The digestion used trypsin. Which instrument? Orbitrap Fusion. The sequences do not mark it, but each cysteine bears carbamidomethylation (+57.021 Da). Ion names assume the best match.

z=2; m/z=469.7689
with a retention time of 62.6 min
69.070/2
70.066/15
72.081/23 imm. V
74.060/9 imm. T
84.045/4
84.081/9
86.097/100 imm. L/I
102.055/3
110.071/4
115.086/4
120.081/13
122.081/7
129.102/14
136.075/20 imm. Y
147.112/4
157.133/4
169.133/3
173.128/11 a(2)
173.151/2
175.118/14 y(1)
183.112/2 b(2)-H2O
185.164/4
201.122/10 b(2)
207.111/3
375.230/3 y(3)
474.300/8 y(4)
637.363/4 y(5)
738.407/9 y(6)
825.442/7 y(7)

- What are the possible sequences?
  LSTYVVTR (prob. 95%)